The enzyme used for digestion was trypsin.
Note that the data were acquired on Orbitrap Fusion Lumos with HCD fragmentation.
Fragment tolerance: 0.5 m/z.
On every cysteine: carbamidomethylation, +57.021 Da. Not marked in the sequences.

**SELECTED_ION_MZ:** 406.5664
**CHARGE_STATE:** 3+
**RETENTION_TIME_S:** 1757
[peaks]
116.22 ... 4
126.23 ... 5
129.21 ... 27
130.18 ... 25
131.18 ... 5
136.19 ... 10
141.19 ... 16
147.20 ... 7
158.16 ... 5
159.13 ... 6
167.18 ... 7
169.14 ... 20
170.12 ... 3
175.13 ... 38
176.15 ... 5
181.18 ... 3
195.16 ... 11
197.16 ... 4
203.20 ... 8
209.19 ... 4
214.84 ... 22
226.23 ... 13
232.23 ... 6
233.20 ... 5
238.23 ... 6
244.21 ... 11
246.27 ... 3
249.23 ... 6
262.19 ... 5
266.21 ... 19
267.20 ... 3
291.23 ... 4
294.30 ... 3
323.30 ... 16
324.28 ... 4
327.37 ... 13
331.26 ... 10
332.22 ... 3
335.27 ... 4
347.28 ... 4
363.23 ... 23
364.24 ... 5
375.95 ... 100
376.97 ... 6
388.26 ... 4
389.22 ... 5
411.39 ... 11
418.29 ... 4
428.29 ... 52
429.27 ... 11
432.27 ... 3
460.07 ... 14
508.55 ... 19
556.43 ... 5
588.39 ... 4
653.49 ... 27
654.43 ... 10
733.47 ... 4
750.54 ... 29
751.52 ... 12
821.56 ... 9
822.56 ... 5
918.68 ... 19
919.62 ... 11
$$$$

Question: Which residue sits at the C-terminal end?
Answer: R (arginine).

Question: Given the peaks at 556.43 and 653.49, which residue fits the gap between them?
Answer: Delta = 97.06; match: proline (P) (residue mass 97.05).

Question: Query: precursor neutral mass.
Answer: 1216.677 Da, from (m/z − 1.00728) × 3.

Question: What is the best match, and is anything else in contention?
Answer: MAPPAPPKPVGR
Match probability: 0.99
Other candidates: none

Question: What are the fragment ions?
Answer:
158.16: y1-NH3+
175.13: y1+
203.20: b2+
214.84: y4++
232.23: y2+
327.37: y6++
331.26: y3+
363.23: y11+++
375.95: y7++
411.39: y8++ or y4-NH3+
428.29: y4+
429.27: y4+ 13C
460.07: y9++
508.55: y10++
556.43: y5+
653.49: y6+
654.43: y6+ 13C
733.47: y7-NH3+
750.54: y7+
751.52: y7+ 13C
821.56: y8+
822.56: y8+ 13C
918.68: y9+
919.62: y9+ 13C

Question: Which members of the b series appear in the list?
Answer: b2.

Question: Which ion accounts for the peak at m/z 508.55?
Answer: The ion y10++ accounts for m/z 508.55: the last 10 residues (PPAPPKPVGR), charge 2+.

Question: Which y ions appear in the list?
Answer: y1, y2, y3, y4, y5, y6, y7, y8, y9, y10 and y11.

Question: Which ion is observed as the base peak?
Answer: m/z 375.95 is y7++: the last 7 residues (PPKPVGR), charge 2+.